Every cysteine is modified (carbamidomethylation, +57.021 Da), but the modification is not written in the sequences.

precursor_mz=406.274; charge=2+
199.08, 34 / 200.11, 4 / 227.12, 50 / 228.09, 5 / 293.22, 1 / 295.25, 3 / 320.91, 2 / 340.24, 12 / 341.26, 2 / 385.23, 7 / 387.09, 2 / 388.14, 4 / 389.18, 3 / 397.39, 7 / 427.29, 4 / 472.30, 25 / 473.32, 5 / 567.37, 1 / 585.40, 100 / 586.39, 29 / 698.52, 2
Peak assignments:
  199.08 a2
  227.12 b2
  340.24 b3
  385.23 y3
  397.39 precursor-H2O 2+
  427.29 b4
  472.30 y4
  473.32 y4 iso1
  567.37 y5-H2O
  585.40 y5
  586.39 y5 iso1
Potential peptides:
1) LILSPLR	98%
Modified residues: none | Matched intensity: 91% | Specificity: one end was not made by the enzyme | Stretches of unproven order: P5-R7

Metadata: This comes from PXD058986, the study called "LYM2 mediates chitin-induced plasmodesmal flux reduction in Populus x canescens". The biological source of the sample is Populus tremula x Populus alba. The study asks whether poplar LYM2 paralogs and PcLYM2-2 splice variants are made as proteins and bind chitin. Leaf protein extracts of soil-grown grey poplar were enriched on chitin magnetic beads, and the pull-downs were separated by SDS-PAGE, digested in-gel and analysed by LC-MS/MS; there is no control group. Sample details: strain: INRA 717-1B4; material: leaf; extract: chitin bead affinity pull-down, SDS-PAGE gel slice in-gel tryptic digest. Proteins were cut into peptides with trypsin. These spectra were measured on LTQ Orbitrap Velos. Expect fragment mass errors of up to 0.5 m/z.